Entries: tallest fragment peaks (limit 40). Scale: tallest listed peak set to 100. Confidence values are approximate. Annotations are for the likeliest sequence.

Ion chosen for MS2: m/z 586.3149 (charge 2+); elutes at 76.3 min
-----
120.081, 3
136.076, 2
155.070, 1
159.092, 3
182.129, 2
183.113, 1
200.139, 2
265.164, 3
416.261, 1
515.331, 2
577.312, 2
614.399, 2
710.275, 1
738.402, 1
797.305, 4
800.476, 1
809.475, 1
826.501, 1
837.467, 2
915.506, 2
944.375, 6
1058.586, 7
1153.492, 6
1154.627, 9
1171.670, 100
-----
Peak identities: 416.261 = y3 +QRI | 515.331 = y4 +V | 614.399 = y5 +V | 800.476 = y6 +W | 915.506 = y7 +D | 577.312 = prec-H2O 2+ | 159.092 = imm W
Candidates:
- QQDWVVQRI	fairly confident
Modifications: none
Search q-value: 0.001
Source protein: RING-box protein 2 (RNF7, Q9UBF6)
Residues the ladder does not order: Q7-I9

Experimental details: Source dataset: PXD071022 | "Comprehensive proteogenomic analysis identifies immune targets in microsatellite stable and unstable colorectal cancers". The origin of the sample is Homo sapiens. Experimental condition: material: primary tumor tissue (colon); clinical group: colorectal adenocarcinoma; extract: HLA class I peptides (W6/32 immunoprecipitation). The peptides were not produced by a protease digestion step. Acquisition instrument: Orbitrap Ascend.